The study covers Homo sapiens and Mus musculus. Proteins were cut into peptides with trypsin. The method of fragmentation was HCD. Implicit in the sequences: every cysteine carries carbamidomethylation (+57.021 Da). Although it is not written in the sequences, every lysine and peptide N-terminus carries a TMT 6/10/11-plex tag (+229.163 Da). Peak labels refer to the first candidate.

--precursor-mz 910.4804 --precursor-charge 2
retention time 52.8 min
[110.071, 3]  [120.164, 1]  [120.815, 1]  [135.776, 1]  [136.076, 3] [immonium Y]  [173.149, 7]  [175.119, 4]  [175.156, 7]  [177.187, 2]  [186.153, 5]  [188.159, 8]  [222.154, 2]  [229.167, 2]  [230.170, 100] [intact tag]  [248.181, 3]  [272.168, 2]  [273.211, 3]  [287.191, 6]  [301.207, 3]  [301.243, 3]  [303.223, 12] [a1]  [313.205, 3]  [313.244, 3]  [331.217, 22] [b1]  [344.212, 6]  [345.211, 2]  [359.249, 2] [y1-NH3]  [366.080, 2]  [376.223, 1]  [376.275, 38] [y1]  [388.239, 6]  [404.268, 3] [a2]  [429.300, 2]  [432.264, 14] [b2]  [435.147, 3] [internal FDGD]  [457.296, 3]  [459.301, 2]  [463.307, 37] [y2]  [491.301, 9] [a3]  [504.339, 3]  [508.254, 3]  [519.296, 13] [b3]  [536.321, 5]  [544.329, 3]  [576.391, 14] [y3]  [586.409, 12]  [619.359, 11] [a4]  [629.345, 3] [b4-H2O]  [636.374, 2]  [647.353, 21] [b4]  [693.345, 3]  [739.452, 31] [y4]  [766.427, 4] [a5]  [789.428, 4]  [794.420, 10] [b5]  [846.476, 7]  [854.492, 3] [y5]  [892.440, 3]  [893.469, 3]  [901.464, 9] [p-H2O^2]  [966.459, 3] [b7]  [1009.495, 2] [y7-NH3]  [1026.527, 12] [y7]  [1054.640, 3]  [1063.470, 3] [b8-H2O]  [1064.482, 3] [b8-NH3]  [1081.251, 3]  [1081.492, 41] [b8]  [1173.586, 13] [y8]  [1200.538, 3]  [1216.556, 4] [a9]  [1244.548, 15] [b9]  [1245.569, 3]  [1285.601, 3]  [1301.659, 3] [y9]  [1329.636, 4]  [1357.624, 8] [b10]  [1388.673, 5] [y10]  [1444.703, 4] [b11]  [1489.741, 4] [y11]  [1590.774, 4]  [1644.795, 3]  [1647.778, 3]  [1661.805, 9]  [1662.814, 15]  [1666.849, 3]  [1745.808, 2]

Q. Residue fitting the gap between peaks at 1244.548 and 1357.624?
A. Peak-to-peak difference 113.076; matches leucine or isoleucine (L/I), residue mass 113.084.

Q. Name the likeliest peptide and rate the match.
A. TTSQFDGDYISK
Reliability: 99%
Other candidates: none close